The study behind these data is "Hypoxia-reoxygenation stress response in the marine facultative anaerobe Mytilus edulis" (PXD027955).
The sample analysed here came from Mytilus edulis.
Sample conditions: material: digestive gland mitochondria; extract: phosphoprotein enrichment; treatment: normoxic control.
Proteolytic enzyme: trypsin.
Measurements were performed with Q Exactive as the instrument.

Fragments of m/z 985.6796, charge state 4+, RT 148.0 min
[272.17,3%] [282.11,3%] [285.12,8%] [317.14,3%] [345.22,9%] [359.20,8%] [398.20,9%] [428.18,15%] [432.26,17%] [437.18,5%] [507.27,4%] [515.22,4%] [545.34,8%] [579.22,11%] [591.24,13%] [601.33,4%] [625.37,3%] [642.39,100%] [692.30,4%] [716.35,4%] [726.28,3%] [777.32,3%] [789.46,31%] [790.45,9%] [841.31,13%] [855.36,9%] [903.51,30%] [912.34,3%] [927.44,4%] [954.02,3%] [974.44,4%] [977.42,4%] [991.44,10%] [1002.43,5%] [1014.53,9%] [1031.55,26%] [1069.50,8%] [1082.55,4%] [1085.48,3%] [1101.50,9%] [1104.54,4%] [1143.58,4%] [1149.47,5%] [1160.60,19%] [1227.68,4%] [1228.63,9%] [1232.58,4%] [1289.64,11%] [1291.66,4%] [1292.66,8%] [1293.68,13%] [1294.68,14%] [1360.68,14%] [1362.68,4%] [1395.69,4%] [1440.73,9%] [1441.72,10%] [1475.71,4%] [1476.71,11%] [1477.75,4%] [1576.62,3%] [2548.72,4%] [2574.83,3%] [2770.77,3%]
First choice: VLGFC(+57.02)DYFM(+15.99)PSDQYPM(+15.99)GYNFDAEEQNFPLSGLR (firm)
Mods: carbamidomethylation on C5, oxidation on M9 and oxidation on M16
Error: -0.2 ppm
Explained intensity: 60%
Residues whose order the peaks leave open: V1-D6, P10-Q13, Y14-F20, G31-R33
Marked peaks:
y3: 345.22
y4: 432.26
y5: 545.34
y6: 642.39
y7: 789.46
y8: 903.51
y9: 1031.55
y10: 1160.60
y11: 1289.64
y12: 1360.68
y13: 1475.71
b6: 692.30
b7: 855.36
b8: 1002.43
b9: 1149.47
b13: 1576.62
y6-17: 625.37
y9-17: 1014.53
y9-18^2: 507.27
y10-17: 1143.58
a8: 974.44
internal PSDQ: 428.18
internal PM(+15.99)GYN: 579.22
internal PSDQY: 591.24
internal PM(+15.99)GYNF: 726.28